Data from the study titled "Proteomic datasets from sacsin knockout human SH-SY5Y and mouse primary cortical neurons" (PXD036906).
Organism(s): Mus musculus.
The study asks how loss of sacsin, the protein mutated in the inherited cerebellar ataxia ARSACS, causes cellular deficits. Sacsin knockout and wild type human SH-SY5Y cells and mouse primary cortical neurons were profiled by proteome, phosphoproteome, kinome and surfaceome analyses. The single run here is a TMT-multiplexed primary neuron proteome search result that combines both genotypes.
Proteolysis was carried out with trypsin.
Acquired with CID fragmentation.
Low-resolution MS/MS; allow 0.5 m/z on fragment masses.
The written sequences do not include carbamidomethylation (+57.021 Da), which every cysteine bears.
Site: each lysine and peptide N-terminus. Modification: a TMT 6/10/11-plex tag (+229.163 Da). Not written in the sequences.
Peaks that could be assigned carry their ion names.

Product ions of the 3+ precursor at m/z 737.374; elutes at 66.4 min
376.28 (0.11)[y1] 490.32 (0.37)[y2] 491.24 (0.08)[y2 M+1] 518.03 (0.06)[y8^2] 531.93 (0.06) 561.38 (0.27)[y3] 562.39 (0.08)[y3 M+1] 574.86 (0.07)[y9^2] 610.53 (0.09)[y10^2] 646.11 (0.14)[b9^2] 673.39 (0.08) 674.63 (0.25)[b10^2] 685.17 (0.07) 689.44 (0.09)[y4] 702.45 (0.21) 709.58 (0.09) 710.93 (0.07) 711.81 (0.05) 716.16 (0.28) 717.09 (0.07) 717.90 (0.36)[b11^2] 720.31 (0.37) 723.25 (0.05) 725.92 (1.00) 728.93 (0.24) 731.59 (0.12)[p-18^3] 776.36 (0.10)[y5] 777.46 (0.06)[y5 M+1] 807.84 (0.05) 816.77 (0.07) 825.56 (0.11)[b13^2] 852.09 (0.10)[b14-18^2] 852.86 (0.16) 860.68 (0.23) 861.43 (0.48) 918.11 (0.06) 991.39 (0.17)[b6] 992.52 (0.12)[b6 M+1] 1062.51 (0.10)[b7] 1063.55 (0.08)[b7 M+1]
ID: QEEFDIANNGSSQANK [99%]
Elemental formula: C87[13C]8H150N24[15N]2O34
Share of listed intensity explained: 44%
Backbone bonds with an ion: 10 of 15
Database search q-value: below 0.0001
Order taken from the database: Q1-I6